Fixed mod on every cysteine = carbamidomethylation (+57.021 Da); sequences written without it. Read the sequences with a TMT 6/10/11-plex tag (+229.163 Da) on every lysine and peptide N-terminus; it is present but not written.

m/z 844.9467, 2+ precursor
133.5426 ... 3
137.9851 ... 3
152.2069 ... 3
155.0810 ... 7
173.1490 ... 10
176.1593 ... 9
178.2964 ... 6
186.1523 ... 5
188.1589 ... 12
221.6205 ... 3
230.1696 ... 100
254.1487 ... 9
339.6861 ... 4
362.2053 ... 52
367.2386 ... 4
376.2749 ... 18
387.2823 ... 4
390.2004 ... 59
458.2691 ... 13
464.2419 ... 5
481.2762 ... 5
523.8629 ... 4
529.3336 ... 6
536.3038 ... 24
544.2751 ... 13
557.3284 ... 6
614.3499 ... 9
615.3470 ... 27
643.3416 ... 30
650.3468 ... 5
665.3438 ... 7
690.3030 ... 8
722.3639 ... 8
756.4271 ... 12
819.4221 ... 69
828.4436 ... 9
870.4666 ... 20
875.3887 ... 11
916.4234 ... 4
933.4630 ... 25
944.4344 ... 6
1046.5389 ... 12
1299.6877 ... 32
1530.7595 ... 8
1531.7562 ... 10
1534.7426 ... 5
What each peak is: 376.27 (y1 +K); 536.30 (y2 +C); 665.34 (y3 +E); 722.36 (y4 +G); 819.42 (y5 +P); 933.46 (y6 +N); 1046.54 (y7 +I); 1299.69 (y10 +PGV); 650.35 (y10(2+)); 390.20 (b1 +C); 544.28 (b3 +PG); 643.34 (b4 +V); 756.43 (b5 +I); 870.47 (b6 +N); 362.21 (a1); 615.35 (a4); 155.08 (internal PG); 254.15 (internal PGV); 481.28 (internal PGVIN); 230.17 (tag ion)
Candidate: CPGVINPGECK - 99%
Chemical formula: C66[13C]8H123N17[15N]2O21S2 | Precursor mass error: -0.2 ppm | Explained intensity: 76% | Backbone bonds with an ion: 9 of 10 | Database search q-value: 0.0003 | Measured neutral mass: 1687.879 Da | Specificity: one end was not made by the enzyme

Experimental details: Organisms in this study: Homo sapiens and Mus musculus. Lysis, reduction/alkylation, SP3 trypsin digestion, TMT isobaric labelling, pooling, offline high pH reversed-phase fractionation; nanoLC C18 with DDA on Orbitrap Fusion Lumos, positive mode. Conditions of this sample: method: TMT isobaric labelling, high pH reversed-phase fractionation, nanoLC-MS/MS DDA; fraction: fraction 11. The digesting enzyme was trypsin. Dissociation method: HCD.